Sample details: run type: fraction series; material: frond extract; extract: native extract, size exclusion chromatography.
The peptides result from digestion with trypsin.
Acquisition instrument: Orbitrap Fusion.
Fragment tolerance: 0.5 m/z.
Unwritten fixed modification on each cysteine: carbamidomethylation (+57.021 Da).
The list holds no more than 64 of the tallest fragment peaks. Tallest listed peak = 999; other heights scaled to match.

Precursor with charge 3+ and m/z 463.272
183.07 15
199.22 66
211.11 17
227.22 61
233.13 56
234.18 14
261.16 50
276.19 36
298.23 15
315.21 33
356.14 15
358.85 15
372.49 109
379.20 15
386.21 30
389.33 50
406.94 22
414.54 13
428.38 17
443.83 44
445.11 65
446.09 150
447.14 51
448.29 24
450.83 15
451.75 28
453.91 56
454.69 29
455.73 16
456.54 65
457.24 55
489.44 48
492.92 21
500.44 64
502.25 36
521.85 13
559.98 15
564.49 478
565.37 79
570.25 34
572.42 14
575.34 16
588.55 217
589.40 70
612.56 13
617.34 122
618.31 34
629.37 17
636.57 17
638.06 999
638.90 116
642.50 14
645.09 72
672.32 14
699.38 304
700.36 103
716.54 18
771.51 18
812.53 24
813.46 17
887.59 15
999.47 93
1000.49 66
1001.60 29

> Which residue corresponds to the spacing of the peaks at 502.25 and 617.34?
With a residue mass of 115.03, aspartate (D) matches the gap of 115.09.

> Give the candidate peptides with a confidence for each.
IFKPWVDIIEK, probability 99%

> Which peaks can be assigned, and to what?
233.13 a2; 261.16 b2; 276.19 y2; 386.21 b6++; 443.83 b7++; 451.75 y7++; 502.25 y4; 564.49 y9++; 617.34 y5; 618.31 y5 13C; 638.06 y10++; 699.38 y6-NH3; 700.36 y6-NH3 13C; 999.47 y8 or b8

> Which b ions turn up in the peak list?
b2, b6 and b7.

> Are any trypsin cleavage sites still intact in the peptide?
None were missed.

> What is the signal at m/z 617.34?
m/z 617.34 is due to y5, that is, the last 5 residues (DIIEK), charge 1+.